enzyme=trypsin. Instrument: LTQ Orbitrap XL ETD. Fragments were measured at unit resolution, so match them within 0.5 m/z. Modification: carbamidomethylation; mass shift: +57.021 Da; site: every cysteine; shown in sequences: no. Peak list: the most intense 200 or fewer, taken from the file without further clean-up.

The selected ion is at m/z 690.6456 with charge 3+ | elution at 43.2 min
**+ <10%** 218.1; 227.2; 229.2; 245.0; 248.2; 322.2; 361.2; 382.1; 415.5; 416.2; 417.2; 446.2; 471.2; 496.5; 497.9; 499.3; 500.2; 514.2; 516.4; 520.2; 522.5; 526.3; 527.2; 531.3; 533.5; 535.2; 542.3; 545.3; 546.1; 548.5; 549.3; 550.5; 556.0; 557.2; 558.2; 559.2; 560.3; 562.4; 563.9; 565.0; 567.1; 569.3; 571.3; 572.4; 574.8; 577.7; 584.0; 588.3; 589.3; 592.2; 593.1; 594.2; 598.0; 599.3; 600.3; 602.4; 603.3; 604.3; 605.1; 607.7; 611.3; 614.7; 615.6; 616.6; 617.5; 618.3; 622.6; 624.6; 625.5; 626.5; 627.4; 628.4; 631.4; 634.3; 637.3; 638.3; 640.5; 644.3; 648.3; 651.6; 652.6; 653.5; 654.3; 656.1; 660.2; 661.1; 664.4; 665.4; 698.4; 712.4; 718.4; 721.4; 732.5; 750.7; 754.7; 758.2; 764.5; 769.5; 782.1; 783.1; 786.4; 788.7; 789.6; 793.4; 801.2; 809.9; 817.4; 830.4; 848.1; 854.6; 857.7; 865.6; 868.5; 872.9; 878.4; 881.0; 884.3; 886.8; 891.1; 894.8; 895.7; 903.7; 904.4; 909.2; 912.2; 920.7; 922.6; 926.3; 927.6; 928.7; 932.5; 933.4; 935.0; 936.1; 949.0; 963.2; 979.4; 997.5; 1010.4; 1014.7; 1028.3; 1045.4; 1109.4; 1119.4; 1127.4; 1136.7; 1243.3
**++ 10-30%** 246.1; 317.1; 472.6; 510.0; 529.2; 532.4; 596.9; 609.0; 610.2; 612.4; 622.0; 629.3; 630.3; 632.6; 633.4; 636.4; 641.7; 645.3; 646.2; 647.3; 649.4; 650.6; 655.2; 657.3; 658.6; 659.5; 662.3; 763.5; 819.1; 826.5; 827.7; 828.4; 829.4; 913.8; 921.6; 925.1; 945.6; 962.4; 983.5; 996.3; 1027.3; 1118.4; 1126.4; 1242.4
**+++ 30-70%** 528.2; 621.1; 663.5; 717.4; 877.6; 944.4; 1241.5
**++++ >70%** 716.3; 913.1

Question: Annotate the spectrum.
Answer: 528.2 y4 | 629.3 y5 | 716.3 y6 | 829.4 y7 | 944.4 y8 | 522.5 y9^2 | 763.5 y13^2 | 877.6 y15^2 | 913.1 y16^2 | 246.1 b2 | 317.1 b3 | 545.3 b5 | 912.2 b8 | 1027.3 b9 | 514.2 b9^2 | 1126.4 b10 | 563.9 b10^2 | 1241.5 b11 | 621.1 b11^2 | 962.4 b17^2 | 218.1 a2 | 529.2 y4 13C | 630.3 y5 13C | 717.4 y6 13C | 830.4 y7 13C | 945.6 y8 13C | 1028.3 b9 13C | 1127.4 b10 13C | 1242.4 b11 13C

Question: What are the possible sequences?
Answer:
1) NMAVEHDDDVDISTPFHK - high

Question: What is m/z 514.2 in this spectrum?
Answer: The signal at m/z 514.2 corresponds to b9^2, namely the first 9 residues (NMAVEHDDD), charge 2+.

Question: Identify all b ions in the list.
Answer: b2, b3, b5, b8, b9, b10, b11 and b17.